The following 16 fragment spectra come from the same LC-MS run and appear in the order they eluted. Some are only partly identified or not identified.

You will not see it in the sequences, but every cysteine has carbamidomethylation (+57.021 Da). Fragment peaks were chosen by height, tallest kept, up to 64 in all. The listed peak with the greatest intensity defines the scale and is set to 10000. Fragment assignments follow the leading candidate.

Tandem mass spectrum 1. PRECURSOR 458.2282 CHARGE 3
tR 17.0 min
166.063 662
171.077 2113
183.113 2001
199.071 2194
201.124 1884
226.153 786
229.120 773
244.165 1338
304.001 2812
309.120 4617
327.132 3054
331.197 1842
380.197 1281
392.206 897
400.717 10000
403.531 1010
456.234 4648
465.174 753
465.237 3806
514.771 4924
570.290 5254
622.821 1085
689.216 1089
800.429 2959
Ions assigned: 244.165 is y2 +PK; 331.197 is y3 +S; 800.429 is y7; 400.717 is y7²⁺; 465.237 is y8²⁺ +E; 514.771 is y9²⁺ +V; 226.153 is y2-H2O; 392.206 is y7-NH3²⁺; 456.234 is y8-H2O²⁺; 570.290 is y10-NH3²⁺; 199.071 is b2-H2O; 327.132 is b3-H2O; 201.124 is internal VE-CO; 229.120 is internal VE
Sequences that fit:
- ESQVEPTRDSPK (prob. 0.90)

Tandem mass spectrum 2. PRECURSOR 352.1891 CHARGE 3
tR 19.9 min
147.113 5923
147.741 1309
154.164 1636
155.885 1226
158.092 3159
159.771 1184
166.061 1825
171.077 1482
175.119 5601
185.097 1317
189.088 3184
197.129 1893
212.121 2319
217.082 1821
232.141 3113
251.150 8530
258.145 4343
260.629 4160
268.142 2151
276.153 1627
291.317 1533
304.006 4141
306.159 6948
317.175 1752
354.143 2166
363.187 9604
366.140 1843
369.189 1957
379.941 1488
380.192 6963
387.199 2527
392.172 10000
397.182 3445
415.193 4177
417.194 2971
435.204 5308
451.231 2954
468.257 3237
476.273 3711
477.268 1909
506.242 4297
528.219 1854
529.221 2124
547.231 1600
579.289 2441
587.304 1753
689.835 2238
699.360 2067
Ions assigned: 147.113 is y1 +K; 276.153 is y2 +E; 363.187 is y3 +S; 476.273 is y4 +L; 251.150 is b2 +LH; 380.192 is b3 +E; 451.231 is b4 +A; 579.289 is b5 +Q; 258.145 is y2-H2O; 587.304 is y5-NH3
Sequences that fit:
- LHEAQLSEK (prob. 0.99)

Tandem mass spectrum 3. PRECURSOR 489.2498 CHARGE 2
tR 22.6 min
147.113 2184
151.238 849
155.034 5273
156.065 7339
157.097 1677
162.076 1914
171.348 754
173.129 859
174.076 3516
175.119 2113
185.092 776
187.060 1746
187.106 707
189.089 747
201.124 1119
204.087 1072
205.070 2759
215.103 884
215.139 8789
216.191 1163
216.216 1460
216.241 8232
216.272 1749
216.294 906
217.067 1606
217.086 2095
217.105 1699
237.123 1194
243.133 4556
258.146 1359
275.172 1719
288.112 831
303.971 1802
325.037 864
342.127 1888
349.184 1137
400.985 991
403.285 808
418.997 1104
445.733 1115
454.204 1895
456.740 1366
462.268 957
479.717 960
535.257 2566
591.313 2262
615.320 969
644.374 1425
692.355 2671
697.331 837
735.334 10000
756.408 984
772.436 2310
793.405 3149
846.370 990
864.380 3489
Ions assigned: 175.119 is y1 +R; 349.184 is y3 +SS; 462.268 is y4 +L; 591.313 is y5 +E; 692.355 is y6 +T; 793.405 is y7 +T; 445.733 is y8²⁺ +P; 185.092 is b2 +SP; 157.097 is a2; 258.146 is a3
Sequences that fit:
- SPTTELSSR (prob. 0.90)

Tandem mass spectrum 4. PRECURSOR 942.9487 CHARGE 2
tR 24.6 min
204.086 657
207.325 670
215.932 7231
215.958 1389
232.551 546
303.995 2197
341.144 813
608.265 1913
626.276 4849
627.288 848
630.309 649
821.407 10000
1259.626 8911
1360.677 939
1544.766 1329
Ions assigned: 1259.626 is y14; 630.309 is y14²⁺; 1360.677 is y15 +T; 1544.766 is y17 +PS; 821.407 is y18²⁺ +P; 341.144 is b4; 626.276 is b7 +PST; 608.265 is b7-H2O
Sequences that fit:
- AGDPPSTPGAASTSQAASSPK (prob. 0.60)

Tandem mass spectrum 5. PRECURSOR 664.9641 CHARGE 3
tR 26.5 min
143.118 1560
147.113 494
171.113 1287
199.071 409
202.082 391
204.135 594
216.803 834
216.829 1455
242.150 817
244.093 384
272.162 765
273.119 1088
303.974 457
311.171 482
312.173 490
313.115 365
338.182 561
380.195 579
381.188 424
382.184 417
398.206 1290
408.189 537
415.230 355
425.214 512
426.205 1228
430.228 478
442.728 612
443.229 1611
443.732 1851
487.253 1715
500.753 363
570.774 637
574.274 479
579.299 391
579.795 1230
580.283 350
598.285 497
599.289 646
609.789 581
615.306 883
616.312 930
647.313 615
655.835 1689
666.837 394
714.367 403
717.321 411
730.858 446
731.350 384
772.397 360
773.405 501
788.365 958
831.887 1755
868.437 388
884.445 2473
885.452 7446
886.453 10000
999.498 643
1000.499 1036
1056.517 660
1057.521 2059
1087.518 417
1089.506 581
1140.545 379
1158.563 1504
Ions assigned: 147.113 is y1 +K; 574.274 is y11²⁺; 609.789 is y12²⁺ +A; 730.858 is y14²⁺ +EL; 788.365 is y15²⁺ +D; 831.887 is y16²⁺ +S; 202.082 is b3 +GGS; 616.312 is y5-H2O; 313.115 is b4-H2O
Sequences that fit:
- GGSESDELANGEVGGDRSEK (prob. 0.90)

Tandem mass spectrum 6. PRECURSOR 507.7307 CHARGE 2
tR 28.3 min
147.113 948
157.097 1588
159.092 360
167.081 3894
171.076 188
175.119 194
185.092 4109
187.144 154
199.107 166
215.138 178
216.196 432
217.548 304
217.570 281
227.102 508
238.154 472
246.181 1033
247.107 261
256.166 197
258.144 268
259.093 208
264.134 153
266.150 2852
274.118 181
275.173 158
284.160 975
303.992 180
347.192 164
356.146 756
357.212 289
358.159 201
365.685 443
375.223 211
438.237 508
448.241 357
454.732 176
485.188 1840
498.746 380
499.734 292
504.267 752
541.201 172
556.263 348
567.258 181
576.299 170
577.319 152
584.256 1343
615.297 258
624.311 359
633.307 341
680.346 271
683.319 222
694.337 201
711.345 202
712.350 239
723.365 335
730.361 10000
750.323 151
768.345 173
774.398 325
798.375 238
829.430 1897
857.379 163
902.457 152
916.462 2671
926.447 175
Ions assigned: 147.113 is y1 +K; 275.173 is y2 +Q; 438.237 is y3 +Y; 624.311 is y4 +W; 711.345 is y5 +S; 798.375 is y6 +S; 258.144 is y2-NH3; 159.092 is Imm-W
Sequences that fit:
- ESSSWYQK (prob. 0.90)

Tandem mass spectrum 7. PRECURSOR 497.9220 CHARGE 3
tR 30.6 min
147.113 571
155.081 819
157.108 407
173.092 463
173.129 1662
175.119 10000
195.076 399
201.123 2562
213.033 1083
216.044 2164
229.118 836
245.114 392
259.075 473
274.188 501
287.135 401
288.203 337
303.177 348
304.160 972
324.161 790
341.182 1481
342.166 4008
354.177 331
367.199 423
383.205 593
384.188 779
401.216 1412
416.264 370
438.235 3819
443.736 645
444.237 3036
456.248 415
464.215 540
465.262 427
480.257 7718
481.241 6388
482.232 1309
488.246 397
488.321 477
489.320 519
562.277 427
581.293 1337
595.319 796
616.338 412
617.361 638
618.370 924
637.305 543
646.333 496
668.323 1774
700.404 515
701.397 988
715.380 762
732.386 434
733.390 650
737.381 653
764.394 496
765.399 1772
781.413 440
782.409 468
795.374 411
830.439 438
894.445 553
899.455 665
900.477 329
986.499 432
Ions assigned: 175.119 is y1 +R; 303.177 is y3 +GA; 416.264 is y4 +L; 616.338 is y6 +AE; 899.455 is y9 +PAD; 986.499 is y10 +S; 562.277 is y11²⁺ +H; 646.333 is y13²⁺ +PA; 201.123 is b2 +VT; 157.108 is y1-H2O; 173.129 is a2
Sequences that fit:
- VTPAHSPADAELGAR (prob. 0.99)

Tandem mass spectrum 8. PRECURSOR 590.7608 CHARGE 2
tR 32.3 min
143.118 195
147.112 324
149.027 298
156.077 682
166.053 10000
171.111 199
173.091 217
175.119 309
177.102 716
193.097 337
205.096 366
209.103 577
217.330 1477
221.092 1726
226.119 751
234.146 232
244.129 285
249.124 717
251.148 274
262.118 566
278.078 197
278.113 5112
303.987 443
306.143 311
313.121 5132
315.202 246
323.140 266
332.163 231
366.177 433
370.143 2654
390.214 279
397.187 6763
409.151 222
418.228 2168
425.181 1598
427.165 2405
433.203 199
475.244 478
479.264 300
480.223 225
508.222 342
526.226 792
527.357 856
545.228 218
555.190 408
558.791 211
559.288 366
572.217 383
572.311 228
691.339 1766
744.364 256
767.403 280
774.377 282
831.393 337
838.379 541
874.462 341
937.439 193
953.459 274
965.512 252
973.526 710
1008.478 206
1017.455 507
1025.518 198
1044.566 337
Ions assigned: 147.112 is y1 +K; 744.364 is y6; 831.393 is y7 +S; 1017.455 is y9 +GE; 221.092 is b2 +YG; 953.459 is y9-CH4SO; 193.097 is a2
Sequences that fit:
- YGESSYSLM(ox)K (prob. 0.90)
Apparently also in the isolation window: ATAVM(ox)PDGQFK (2+, m/z 590.79): 173.091 is b2; 244.129 is b3; 479.264 is y4; 691.339 is y6; 838.379 is y7; 937.439 is y8; 1008.478 is y9

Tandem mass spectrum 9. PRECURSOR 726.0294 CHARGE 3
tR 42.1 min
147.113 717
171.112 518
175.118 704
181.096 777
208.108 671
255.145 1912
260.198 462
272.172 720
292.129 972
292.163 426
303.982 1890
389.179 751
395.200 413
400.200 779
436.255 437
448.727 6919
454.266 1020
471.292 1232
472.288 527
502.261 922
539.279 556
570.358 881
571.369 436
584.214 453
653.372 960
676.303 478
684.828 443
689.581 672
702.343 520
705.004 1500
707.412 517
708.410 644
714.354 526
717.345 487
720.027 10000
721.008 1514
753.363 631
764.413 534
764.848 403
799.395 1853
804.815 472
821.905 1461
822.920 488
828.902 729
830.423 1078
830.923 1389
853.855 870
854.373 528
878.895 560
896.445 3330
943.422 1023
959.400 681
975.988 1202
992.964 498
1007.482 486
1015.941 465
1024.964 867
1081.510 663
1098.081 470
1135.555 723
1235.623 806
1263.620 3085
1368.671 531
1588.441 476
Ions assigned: 175.118 is y1 +R; 502.261 is y4 +PTE; 702.343 is y6 +AE; 799.395 is y7 +P; 400.200 is y7²⁺; 896.445 is y8 +P; 448.727 is y8²⁺; 830.423 is y15²⁺; 975.988 is y17²⁺ +YQ; 389.179 is b3 +QPY; 1007.482 is y9-NH3; 821.905 is y15-NH3²⁺; 208.108 is b2-H2O; 753.363 is b6-NH3; 539.279 is b9-H2O²⁺; 1135.555 is b10-NH3; 1263.620 is b11-NH3; 828.902 is b15-H2O²⁺; 992.964 is b18-NH3²⁺; 720.027 is p-H2O³⁺; 292.129 is internal YQ; 830.923 is y15²⁺ isotope
Sequences that fit:
- QPYQPRPLDGQPPAEPTER (prob. 0.99)

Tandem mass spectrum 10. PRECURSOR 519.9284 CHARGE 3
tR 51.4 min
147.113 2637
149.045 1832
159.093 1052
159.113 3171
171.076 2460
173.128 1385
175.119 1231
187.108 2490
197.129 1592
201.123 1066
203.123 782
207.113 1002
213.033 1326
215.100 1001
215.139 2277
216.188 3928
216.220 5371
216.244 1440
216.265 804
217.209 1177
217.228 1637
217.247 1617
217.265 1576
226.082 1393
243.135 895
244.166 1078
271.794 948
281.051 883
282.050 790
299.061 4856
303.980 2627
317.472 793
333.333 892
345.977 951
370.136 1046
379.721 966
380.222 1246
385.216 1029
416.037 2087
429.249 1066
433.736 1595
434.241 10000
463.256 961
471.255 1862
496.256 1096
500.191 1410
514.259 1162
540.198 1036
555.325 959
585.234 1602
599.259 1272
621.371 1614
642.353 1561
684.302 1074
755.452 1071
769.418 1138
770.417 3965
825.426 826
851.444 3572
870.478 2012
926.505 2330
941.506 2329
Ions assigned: 147.113 is y1 +K; 555.325 is y5; 642.353 is y6 +S; 870.478 is y8 +DL; 941.506 is y9 +A; 471.255 is y9²⁺; 226.082 is b2-NH3; 370.136 is b4-NH3; 500.191 is b5-H2O; 599.259 is b6-H2O; 514.259 is p-NH3³⁺
Sequences that fit:
- QNSGMVADLSAHSLK (prob. 0.90)

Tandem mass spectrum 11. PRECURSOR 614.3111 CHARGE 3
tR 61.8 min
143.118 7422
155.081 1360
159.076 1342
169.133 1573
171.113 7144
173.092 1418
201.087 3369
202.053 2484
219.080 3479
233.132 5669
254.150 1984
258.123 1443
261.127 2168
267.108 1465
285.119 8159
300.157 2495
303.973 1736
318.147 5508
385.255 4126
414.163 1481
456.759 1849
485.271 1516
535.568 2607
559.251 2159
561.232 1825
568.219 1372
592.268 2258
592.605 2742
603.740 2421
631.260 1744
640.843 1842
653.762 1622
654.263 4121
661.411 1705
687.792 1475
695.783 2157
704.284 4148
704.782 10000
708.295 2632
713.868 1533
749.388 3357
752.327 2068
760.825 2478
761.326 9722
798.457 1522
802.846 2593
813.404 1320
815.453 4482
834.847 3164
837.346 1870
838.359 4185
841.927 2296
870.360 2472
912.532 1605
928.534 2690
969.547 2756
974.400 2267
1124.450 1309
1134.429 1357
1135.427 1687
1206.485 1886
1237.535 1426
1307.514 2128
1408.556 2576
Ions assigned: 385.255 is y3 +PIR; 798.457 is y6 +HYI; 713.868 is y11²⁺; 749.388 is y12²⁺ +A; 841.927 is y15²⁺ +GGA; 159.076 is b2 +AS
Sequences that fit:
- ASGGAAEQEELHYIPIR (prob. 0.90)

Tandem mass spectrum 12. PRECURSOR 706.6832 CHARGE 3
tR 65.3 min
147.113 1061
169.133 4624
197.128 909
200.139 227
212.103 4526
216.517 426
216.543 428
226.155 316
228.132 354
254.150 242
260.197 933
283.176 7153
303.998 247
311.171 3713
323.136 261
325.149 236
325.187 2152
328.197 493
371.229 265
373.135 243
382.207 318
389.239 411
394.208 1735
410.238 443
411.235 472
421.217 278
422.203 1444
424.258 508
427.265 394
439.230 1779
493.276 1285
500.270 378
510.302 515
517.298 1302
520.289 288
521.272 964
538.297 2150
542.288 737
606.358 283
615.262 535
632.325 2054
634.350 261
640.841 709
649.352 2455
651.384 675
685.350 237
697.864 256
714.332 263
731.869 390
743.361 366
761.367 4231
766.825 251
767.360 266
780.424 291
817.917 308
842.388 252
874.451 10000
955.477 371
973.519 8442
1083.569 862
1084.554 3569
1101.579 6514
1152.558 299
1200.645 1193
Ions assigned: 147.113 is y1 +K; 766.825 is b12²⁺; 685.350 is p-CH4SO³⁺
Sequences that fit:
- DEM(ox)ARHLQEYQDLLNVK (prob. 0.55)
- PLSAAASSDQLEDQALVQM(ox)K (prob. 0.05)

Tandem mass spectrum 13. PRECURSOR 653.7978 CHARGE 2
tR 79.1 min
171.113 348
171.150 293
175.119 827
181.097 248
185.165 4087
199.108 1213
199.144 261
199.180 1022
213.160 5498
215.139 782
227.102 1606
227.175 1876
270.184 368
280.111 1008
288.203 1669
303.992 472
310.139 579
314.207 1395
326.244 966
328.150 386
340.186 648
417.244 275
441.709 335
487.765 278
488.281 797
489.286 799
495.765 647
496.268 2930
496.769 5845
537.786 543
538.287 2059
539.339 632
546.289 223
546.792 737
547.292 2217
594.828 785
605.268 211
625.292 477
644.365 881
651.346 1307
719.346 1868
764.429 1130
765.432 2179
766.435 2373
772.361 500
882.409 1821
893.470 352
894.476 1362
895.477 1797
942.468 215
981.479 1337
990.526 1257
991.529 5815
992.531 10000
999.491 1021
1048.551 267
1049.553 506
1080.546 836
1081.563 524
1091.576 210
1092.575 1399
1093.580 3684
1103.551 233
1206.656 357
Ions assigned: 175.119 is y1 +R; 625.292 is y5; 772.361 is y6 +F; 942.468 is y8 +GL; 999.491 is y9 +G; 981.479 is y9-H2O; 280.111 is a2
Sequences that fit:
- CFGGLFGYTER (prob. 0.90)
Apparently also in the isolation window: VLTPELYAELR (2+, m/z 652.37): 213.160 is b2; 288.203 is y2; 314.207 is b3; 417.244 is y3; 488.281 is y4; 651.346 is y5; 764.429 is y6; 893.470 is y7; 990.526 is y8; 1091.576 is y9

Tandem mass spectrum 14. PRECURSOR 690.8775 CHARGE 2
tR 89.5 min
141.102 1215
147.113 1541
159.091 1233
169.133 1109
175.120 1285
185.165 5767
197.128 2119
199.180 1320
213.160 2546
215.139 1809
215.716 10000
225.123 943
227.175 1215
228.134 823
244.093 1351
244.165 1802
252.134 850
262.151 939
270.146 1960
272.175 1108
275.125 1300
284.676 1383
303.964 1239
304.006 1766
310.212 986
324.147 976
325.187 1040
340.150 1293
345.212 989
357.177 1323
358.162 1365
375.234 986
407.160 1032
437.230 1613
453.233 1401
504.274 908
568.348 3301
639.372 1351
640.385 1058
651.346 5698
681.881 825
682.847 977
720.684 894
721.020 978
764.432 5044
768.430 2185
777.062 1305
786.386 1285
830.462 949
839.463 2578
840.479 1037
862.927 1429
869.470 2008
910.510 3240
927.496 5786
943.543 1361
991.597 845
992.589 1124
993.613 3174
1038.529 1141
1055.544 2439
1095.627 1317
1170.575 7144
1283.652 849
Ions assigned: 175.120 is y1 +R; 768.430 is y6; 839.463 is y7 +A; 910.510 is y8 +A; 358.162 is b3 +EID; 225.123 is b2-H2O; 340.150 is b3-H2O; 453.233 is b4-H2O; 215.139 is a2; 681.881 is p-H2O²⁺
Sequences that fit:
- EIDIAATLEHLR (prob. 0.90)
Apparently also in the isolation window: VLDQYIFELSR (2+, m/z 691.87): 213.160 is b2; 262.151 is y2; 375.234 is y3; 504.274 is y4; 651.346 is y5; 764.432 is y6; 927.496 is y7; 1055.544 is y8; 1170.575 is y9

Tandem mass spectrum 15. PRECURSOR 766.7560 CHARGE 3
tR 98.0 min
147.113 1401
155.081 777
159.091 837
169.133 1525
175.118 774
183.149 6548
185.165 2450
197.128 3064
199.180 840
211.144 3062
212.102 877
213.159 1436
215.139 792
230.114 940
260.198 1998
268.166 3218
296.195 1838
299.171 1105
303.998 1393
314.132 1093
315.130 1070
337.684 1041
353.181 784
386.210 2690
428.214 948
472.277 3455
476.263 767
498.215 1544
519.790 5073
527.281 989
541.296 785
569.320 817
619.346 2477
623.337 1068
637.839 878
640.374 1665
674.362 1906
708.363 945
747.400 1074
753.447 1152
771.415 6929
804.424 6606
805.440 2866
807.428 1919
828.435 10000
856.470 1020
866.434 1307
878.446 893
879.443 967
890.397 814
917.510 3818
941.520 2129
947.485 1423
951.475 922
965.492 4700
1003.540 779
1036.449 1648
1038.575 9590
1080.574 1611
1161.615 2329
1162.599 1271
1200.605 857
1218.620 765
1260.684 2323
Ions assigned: 175.118 is y1 +R; 674.362 is y6; 337.684 is y6²⁺; 771.415 is y7 +P; 386.210 is y7²⁺; 828.435 is y8 +G; 941.520 is y9 +I; 1038.575 is y10 +P; 519.790 is y10²⁺; 569.320 is y11²⁺ +V; 965.492 is b10; 1161.615 is b12 +PV; 1260.684 is b13 +V; 947.485 is b10-H2O; 268.166 is internal PIG; 296.195 is internal VPV; 314.132 is internal PTD; 353.181 is internal PPTG; 623.337 is internal PTDPIV
Sequences that fit:
- ASPSPTDPIVPVVPIGPPPTGFR (prob. 0.90)

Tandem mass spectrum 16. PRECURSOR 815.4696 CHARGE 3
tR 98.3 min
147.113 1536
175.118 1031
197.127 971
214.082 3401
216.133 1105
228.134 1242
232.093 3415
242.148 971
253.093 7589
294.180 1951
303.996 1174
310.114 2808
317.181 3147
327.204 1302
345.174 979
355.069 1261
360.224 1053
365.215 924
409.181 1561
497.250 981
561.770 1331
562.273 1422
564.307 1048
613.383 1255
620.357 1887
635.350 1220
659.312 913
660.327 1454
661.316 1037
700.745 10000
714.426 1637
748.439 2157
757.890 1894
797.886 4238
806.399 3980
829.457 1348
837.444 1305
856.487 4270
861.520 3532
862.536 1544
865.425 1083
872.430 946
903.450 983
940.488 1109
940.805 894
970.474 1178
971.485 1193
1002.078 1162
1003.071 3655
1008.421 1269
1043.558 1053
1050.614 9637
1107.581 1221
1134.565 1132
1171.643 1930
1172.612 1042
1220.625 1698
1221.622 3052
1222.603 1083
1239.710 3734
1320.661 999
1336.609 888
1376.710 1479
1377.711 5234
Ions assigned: 147.113 is y1 +K; 613.383 is y5; 714.426 is y6 +T; 829.457 is y7 +D; 1239.710 is y11; 620.357 is y11²⁺; 1002.078 is y20²⁺; 1050.614 is y21²⁺ +P; 232.093 is b3 +SSG; 345.174 is b4 +L; 214.082 is b3-H2O; 317.181 is a4; 242.148 is internal AAV
Sequences that fit:
- SSGLPPGAAAVALLPVTLDTPVNRK (prob. 0.90)

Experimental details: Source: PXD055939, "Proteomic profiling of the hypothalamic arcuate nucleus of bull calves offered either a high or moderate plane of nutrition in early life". Organism of origin: Bos taurus. Sample details: material: hypothalamic arcuate nucleus. The sample was digested using trypsin. Recorded with HCD fragmentation (instrument: Q Exactive HF).